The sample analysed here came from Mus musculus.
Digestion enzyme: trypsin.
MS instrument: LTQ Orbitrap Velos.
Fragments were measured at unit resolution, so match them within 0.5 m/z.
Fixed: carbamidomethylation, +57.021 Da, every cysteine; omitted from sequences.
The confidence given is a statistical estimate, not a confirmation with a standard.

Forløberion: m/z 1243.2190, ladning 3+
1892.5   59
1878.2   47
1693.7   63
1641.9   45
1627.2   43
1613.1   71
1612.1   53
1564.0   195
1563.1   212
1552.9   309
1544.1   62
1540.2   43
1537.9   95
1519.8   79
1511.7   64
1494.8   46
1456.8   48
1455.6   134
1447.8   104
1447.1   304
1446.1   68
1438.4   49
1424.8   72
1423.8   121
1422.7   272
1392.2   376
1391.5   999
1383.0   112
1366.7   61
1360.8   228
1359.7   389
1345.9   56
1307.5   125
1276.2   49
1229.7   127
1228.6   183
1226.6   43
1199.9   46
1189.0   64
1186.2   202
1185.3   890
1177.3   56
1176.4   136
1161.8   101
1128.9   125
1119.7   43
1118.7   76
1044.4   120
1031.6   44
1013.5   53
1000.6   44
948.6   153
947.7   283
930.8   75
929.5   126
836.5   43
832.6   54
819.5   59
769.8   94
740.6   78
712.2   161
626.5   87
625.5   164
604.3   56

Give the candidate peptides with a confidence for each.
MNVCVSKQPAIMPGQSYGLEDGSCSYKDFSESR
Confidence: confident
Competing matches: n/a

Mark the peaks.
625.5 -> y5, 740.6 -> y6, 1118.7 -> y9, 1422.7 -> y12, 712.2 -> y12(2+), 1537.9 -> y13, 769.8 -> y13(2+), 1000.6 -> y17(2+), 1185.3 -> y21(2+), 1307.5 -> y23(2+), 1391.5 -> y25(2+), 1563.1 -> y28(2+), 1128.9 -> y30(3+), 1161.8 -> y31(3+), 604.3 -> b5, 819.5 -> b7, 947.7 -> b8, 1228.6 -> b11, 1359.7 -> b12, 1641.9 -> b15, 1494.8 -> b27(2+), 929.5 -> b8-H2O, 1044.4 -> y18(2+) or b9, 626.5 -> y5 iso1, 948.6 -> b8 iso1, 1119.7 -> y9 iso1, 1229.7 -> b11 iso1, 1360.8 -> b12 iso1, 1423.8 -> y12 iso1

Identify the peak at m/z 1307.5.
The annotation at m/z 1307.5 is y23(2+), which stands for the last 23 residues (IMPGQSYGLEDGSCSYKDFSESR), charge 2+.

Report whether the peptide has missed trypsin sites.
Cleavage did not occur after K7 and K27; the total is 2.

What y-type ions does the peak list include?
y5, y6, y9, y12, y13, y17, y21, y23, y25, y28, y30 and y31.